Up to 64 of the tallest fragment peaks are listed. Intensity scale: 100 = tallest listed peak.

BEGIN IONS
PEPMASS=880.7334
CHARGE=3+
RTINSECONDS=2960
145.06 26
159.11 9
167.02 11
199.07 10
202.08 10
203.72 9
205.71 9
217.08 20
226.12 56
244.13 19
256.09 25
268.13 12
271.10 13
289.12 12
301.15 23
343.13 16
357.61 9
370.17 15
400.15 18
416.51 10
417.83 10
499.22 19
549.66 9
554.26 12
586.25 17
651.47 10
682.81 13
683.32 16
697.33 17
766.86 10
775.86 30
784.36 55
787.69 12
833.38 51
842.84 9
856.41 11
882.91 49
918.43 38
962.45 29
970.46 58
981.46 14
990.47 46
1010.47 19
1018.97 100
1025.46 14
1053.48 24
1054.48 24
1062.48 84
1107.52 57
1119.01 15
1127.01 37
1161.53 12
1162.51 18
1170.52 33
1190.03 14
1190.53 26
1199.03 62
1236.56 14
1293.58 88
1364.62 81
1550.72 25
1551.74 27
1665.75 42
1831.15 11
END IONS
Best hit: GSVGSESGGSAVDSVAGEHSVSGRSSAYG (prob. 99%)
Molecular formula: C105H166N34O46; Intensity explained: 75%; Neutral mass: 2639.178 Da; Cleavage: one end was not made by the enzyme; Order taken from the database: G1-S2, G8-S10, S14-V15, S20-V21, G23-G29
Labelled peaks: 1018.97 (y22++); 1293.58 (y13+); 1062.48 (y23++); 1364.62 (y14+); 1199.03 (y26++); 970.46 (y10+); 1107.52 (y11+); 226.12 (b3-H2O+); 784.36 (y8+); 833.38 (y17++); 882.91 (y18++); 1665.75 (y17+); 918.43 (y19++); 1127.01 (y24++); 1170.52 (y25++); 775.86 (y16++); 145.06 (b2+); 1190.53 (y26-NH3++); 1550.72 (y16+); 1053.48 (y23-H2O++); 301.15 (b4+); 217.08 (int SE); 499.22 (b6-H2O+); 244.13 (b3+); 697.33 (y7+); 586.25 (b7-H2O+); 683.32 (y14++ isotope); 370.17 (b5-H2O+); 981.46 (y21-H2O++); 1190.03 (y26-H2O++); 1236.56 (y12+); 682.81 (y14++); 289.12 (int SGGS); 554.26 (y11++); 202.08 (int SGG); 199.07 (int SE-H2O); 766.86 (y16-H2O++)

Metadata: Protease: Asp-N. Acquisition details: instrument Orbitrap Exploris 480, fragmentation HCD.